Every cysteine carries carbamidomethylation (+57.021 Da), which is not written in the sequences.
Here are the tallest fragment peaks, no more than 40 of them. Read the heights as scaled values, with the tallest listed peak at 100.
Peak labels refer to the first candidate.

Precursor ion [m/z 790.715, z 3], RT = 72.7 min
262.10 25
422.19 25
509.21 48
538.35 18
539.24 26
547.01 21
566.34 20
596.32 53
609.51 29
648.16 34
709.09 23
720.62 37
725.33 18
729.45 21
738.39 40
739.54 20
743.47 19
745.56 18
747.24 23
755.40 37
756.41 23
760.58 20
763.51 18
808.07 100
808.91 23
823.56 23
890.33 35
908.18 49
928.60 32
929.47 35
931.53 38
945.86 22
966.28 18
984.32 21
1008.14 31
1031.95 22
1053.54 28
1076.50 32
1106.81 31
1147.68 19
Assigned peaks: {"422.19": "y3", "509.21": "y4", "596.32": "y5", "725.33": "y6", "929.47": "y8", "1076.50": "y9", "808.07": "y14++", "908.18": "y16++", "1008.14": "y18++", "648.16": "b12++", "823.56": "b15++", "931.53": "b17++", "538.35": "b5-H2O", "738.39": "b7-H2O", "547.01": "b10-H2O++", "966.28": "b18-H2O++", "739.54": "b7-H2O iso1"}
Leading candidate: ELLAESIPQEIAFFGESSSCR
Estimated confidence: 0.99
Modified residues: only the fixed ones | Chemical formula: C103H160N26O36S | Theoretical neutral mass: 2369.1209 Da | Share of listed intensity explained: 51% | Bonds covered: 9 of 20 | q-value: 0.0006 | Source protein: 3-methylcrotonyl-CoA carboxylase (TCDM_09279, V5BA95) | Observed mass: 2369.123 Da | Order not shown by the fragments: E1-L3, A4-E5, S6-I7, P8-A12, F14-G15, S19-R21

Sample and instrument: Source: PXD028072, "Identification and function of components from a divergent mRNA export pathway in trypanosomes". The sample was taken from Trypanosoma cruzi Dm28c. The sample: strain: Dm28c; treatment: pull-down bait TcSub2. The peptides result from digestion with trypsin. The instrument was LTQ Orbitrap XL ETD. Fragment m/z values are accurate only to about 0.5.